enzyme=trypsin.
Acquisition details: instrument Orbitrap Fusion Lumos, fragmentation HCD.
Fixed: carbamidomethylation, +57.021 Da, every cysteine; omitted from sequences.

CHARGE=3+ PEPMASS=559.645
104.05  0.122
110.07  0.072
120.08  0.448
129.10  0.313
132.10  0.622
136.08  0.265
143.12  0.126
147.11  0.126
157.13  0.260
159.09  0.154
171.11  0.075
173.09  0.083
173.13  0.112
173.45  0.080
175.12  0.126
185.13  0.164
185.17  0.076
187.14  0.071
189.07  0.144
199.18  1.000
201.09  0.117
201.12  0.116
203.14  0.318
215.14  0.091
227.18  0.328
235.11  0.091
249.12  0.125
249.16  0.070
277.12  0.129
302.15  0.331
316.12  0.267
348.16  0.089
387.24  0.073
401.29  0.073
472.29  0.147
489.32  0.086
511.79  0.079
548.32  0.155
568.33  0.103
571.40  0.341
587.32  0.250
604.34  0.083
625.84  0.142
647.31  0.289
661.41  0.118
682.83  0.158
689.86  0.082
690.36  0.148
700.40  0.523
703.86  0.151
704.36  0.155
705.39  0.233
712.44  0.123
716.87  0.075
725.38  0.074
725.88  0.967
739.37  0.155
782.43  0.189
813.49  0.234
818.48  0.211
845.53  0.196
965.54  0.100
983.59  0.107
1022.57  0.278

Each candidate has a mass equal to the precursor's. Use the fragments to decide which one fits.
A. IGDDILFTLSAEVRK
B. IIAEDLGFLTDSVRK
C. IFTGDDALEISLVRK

Best fit: B
b and y ions with a match: 3 for A, 14 for B and 2 for C.

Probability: 0.99
Fragment annotation:
* 120.08 = F immonium
* 129.10 = y(1)-H2O
* 147.11 = y(1)
* 199.18 = a(2)
* 227.18 = b(2)
* 316.12 = int AED
* 472.29 = y(4)-NH3
* 489.32 = y(4)
* 511.79 = y(9)++
* 568.33 = y(10)++
* 587.32 = y(5)-NH3
* 604.34 = y(5)
* 625.84 = y(11)++
* 690.36 = y(12)++
* 705.39 = y(6)
* 716.87 = y(13)-H2O++
* 725.88 = y(13)++
* 782.43 = y(14)++
* 818.48 = y(7)
* 965.54 = y(8)
* 1022.57 = y(9)